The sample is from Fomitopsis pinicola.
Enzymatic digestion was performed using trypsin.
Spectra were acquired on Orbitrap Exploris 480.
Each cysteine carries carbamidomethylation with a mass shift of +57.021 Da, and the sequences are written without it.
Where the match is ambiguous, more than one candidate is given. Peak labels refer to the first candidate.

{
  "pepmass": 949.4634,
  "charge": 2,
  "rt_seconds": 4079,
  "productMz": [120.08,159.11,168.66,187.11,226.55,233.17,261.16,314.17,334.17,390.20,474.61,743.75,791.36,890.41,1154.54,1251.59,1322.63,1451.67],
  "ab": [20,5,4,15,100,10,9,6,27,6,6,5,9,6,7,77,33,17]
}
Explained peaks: 120.08 imm F; 159.11 a2; 187.11 b2; 233.17 internal FI-CO; 261.16 internal FI; 314.17 internal IEA; 334.17 b3; 791.36 y7; 890.41 y8; 1154.54 y10; 1251.59 y11; 1322.63 y12; 1451.67 y13
Best candidate: SVFIEAPYTVETGEAER
Confidence in the match: almost certain
Chemical formula: C84H128N20O30; Mass error: +0.9 ppm; Backbone bonds with an ion: 8 of 16; Protein match: COP9 signalosome complex subunit 6 (FOMPIDRAFT_1024332, S8FBV7)